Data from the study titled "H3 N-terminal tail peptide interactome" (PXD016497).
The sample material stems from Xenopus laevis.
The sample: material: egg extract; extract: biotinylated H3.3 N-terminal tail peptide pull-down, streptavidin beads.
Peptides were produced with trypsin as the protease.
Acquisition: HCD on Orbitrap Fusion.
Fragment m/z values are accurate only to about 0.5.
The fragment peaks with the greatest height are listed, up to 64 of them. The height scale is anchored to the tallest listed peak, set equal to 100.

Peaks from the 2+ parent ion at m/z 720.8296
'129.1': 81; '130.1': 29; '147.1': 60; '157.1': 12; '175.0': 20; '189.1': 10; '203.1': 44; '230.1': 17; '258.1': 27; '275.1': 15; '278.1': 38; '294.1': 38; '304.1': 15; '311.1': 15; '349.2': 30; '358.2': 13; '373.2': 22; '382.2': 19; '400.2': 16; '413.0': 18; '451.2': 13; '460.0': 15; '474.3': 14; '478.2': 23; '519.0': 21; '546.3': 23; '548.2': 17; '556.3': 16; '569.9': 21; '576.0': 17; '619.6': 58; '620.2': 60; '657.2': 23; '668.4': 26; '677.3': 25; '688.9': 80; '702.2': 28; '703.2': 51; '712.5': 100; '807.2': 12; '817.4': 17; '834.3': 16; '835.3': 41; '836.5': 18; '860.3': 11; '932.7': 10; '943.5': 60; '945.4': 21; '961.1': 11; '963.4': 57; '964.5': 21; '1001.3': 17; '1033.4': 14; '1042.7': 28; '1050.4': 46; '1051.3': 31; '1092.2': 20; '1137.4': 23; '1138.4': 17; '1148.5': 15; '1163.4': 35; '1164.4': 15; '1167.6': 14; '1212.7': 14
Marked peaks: 129.1 is y1-18, 147.1 is y1, 175.0 is a2, 203.1 is b2, 278.1 is y2, 304.1 is b3, 349.2 is y3, 373.2 is b4-18, 478.2 is y4 or b5, 620.2 is y11^2+, 677.3 is y12^2+, 702.2 is y6-18, 703.2 is b7-18 or y6-17, 817.4 is b8-17 or y7-18, 834.3 is b8, 835.3 is y7, 836.5 is y7 M+1, 945.4 is b9-18 or y8-18, 963.4 is y8 or b9, 1033.4 is y9-17, 1050.4 is y9, 1051.3 is y9 M+1, 1137.4 is y10, 1138.4 is y10 M+1, 1163.4 is b11, 1164.4 is b11 M+1
Best hit: SDTSSKDIEEAMK (very strong, 99%)
Modified residues: none; Molecular formula: C57H97N15O26S; Precursor mass error: -0.2 ppm; Backbone bonds with an ion: 9 of 12; Neutral mass: 1439.645 Da; Order taken from the database: S5-K6, D7-I8